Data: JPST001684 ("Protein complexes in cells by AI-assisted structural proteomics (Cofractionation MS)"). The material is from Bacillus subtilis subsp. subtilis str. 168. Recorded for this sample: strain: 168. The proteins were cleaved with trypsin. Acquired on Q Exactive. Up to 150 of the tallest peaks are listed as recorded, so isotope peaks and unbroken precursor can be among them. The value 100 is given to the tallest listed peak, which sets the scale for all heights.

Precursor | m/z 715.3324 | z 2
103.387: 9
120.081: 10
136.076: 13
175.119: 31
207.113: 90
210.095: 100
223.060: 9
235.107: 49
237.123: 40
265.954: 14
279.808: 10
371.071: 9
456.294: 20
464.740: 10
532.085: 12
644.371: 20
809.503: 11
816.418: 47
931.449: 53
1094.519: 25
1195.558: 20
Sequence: SFTYDGDTSPAIR
Confidence in the match: 99%
Mods: none | Formula: C62H92N16O23 | Monoisotopic mass: 1428.6521 Da | Matched intensity: 63% | Backbone bonds with an ion: 7 of 12 | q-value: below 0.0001 | Protein's organism: Bacillus subtilis | Measured neutral mass: 1428.650 Da
Marked peaks: y1 at 175.119 | y4 at 456.294 | y6 at 644.371 | y8 at 816.418 | y9 at 931.449 | y10 at 1094.519 | y11 at 1195.558 | b2 at 235.107 | a2 at 207.113 | Imm-F at 120.081 | Imm-Y at 136.076